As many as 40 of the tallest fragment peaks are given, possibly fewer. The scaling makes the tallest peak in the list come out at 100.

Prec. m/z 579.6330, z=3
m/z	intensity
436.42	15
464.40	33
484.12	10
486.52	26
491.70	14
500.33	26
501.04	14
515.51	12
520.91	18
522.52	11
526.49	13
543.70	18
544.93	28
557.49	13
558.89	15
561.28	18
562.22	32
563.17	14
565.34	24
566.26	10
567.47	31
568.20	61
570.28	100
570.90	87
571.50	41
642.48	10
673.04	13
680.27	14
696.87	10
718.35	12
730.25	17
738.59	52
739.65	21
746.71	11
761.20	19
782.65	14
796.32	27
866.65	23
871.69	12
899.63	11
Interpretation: KHLVETYQSEEFVK
Match confidence: almost certain
Other contenders: none
Precursor mass error: -0.5 ppm
Share of listed intensity explained: 17%
Bond coverage: 5 of 13
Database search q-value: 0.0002
Residues the ladder does not order: K1-T6, F12-K14
Annotation:
b7++	436.42
b8++	500.33
y8++	515.51
b9++	543.70
b11++	673.04
y6+	738.59
y6+ isotope	739.65

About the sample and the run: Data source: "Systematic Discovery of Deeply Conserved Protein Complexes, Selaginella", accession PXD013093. Sample species: Selaginella moellendorffii. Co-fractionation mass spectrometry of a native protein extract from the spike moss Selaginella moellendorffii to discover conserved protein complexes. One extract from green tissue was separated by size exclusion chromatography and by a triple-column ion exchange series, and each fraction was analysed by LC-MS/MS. Recorded for this sample: run type: fraction series; material: green tissue; extract: native protein extract, size exclusion chromatography; fraction: SEC fraction 23. The protease used was trypsin. Instrument for these spectra: Orbitrap Fusion Lumos. Expect fragment mass errors of up to 0.5 m/z.